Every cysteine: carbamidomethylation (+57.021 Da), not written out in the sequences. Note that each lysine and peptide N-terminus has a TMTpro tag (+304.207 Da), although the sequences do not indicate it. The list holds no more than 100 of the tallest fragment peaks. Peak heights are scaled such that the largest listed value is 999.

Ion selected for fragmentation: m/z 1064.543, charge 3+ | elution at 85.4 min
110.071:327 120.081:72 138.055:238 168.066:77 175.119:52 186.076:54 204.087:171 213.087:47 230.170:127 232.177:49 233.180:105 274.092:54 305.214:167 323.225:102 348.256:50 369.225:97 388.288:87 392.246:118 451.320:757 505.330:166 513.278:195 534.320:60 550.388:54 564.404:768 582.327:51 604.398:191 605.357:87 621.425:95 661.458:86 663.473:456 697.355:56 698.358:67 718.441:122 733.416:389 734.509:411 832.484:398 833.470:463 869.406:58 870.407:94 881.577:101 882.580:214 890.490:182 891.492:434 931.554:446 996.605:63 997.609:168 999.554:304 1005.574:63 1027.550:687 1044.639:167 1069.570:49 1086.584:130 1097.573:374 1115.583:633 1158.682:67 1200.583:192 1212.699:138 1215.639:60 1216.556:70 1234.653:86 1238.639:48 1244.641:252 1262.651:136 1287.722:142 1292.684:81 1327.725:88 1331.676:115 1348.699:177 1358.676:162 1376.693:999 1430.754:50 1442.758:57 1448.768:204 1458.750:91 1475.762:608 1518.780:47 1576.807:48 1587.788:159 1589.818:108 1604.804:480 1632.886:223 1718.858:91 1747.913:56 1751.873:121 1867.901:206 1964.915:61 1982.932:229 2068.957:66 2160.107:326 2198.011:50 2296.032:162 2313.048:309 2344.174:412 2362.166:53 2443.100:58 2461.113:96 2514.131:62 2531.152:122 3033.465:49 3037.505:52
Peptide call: SIVNN[Deamidated]GHSFNVEFDDSQDFAVLK
Confidence: 99%
PTMs: deamidation on N5 | Calculated mass: 3190.6068 Da | Intensity explained: 30% | From protein: Carbonic anhydrase 2 (Ca2, P27139) | Measured neutral mass: 3190.607 Da | Order not shown by the fragments: S8-Q17
Peak identities: y1+ at 451.320, y2+ at 564.404, y3+ at 663.473, y4+ at 734.509, y5+ at 881.577, y6+ at 996.605, b1+ at 392.246, b2+ at 505.330, b3+ at 604.398, b4+ at 718.441, b5+ at 833.470, b6+ at 890.490, b7+ at 1027.550, b10-NH3+ at 1358.676, a7+ at 999.554, imm H at 110.071, imm F at 120.081, intact tag at 305.214

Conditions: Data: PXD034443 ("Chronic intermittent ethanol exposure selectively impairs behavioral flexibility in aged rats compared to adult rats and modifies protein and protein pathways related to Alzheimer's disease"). Source organism: Rattus norvegicus. Enzyme: trypsin. The data come from Q Exactive HF.